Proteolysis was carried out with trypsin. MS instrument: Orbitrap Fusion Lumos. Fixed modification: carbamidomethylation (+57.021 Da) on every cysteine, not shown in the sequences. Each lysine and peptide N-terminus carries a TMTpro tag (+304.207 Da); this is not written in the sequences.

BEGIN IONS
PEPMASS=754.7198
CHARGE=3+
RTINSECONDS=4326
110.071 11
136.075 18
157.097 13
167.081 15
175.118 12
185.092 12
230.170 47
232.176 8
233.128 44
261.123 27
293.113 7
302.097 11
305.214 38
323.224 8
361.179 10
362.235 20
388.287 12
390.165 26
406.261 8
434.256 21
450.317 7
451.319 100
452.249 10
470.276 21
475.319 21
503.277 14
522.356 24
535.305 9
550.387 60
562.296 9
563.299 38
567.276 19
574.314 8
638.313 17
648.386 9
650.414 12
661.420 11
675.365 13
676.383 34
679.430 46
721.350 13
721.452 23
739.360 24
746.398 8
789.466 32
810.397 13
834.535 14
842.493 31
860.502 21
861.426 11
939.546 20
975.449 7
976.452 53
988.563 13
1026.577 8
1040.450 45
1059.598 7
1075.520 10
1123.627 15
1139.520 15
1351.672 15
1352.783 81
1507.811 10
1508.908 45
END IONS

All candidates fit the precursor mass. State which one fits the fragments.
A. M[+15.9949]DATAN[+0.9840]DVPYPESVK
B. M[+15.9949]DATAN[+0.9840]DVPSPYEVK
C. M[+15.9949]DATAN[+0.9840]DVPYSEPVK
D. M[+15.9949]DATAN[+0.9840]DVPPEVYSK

Pick B, M[+15.9949]DATAN[+0.9840]DVPSPYEVK. b and y ions matched in the spectrum: 11 for A, 15 for B, 11 for C and 10 for D.

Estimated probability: 0.95
Ion assignments: 136.075 imm Y; 302.097 int. AN[+0.9840]D; 305.214 whole tag; 390.165 int. PYE; 451.319 y1; 452.249 b1; 470.276 y5²⁺; 503.277 b2-CH4SO; 550.387 y2; 567.276 b2; 574.314 b3-CH4SO; 638.313 b3; 661.420 y3-H2O; 675.365 b4-CH4SO; 679.430 y3; 721.350 b4-H2O; 739.360 b4; 746.398 b5-CH4SO; 810.397 b5; 842.493 y4; 861.426 b6-CH4SO; 939.546 y5; 976.452 b7-CH4SO; 1026.577 y6; 1040.450 b7; 1075.520 b8-CH4SO; 1123.627 y7; 1139.520 b8